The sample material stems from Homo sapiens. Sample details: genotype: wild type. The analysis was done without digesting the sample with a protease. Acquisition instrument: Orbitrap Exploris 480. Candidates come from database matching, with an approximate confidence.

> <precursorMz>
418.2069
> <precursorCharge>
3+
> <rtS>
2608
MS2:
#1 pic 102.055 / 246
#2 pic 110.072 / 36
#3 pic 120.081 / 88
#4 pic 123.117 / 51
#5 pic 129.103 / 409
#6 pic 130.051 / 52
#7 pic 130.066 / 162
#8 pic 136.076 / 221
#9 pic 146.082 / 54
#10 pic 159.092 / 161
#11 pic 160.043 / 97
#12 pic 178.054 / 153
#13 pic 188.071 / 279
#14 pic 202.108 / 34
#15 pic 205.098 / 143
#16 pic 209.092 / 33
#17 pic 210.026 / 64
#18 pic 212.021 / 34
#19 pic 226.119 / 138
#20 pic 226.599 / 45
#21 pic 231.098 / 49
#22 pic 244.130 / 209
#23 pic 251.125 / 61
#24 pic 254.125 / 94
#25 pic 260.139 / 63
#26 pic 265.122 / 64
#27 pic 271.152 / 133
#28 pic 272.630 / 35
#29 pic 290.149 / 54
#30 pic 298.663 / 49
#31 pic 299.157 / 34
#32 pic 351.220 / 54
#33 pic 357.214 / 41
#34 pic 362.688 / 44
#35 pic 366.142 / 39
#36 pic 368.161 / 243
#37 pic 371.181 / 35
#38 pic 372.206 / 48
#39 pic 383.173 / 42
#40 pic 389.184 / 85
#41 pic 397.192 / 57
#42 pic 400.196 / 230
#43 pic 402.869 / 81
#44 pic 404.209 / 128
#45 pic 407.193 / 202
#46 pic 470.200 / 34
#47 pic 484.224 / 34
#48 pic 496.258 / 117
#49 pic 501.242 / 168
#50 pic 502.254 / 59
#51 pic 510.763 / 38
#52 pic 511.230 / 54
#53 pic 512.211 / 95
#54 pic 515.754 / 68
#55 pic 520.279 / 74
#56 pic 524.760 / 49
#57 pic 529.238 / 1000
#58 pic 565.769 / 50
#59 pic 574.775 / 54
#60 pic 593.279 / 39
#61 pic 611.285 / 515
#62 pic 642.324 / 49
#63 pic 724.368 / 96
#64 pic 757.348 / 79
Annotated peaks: 529.238 (b4) | 611.285 (y4) | 102.055 (immonium E) | 368.161 (y2) | 400.196 (b3) | 136.076 (immonium Y) | 244.130 (internal DK) | 407.193 (internal DKY) | 501.242 (a4) | 159.092 (immonium W) | 205.098 (y1) | 271.152 (b2) | 496.258 (y3) | 724.368 (y5) | 512.211 (b4-NH3) | 254.125 (b2-NH3) | 757.348 (b6) | 520.279 (internal LDKY) | 515.754 (b8-H2O^2+) | 265.122 (b4^2+) | 511.230 (b4-H2O) | 524.760 (b8^2+) | 642.324 (b5) | 362.688 (y5^2+) | 383.173 (b3-NH3) | 357.214 (internal LDK) | 593.279 (y4-H2O)
Proposed sequence: NREELDKYW, high
Calculated mass: 1251.5884 Da
Error: +8.3 ppm
Share of listed intensity explained: 61%
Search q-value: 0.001
Taxon: Homo sapiens
Order not shown by the fragments: N1-R2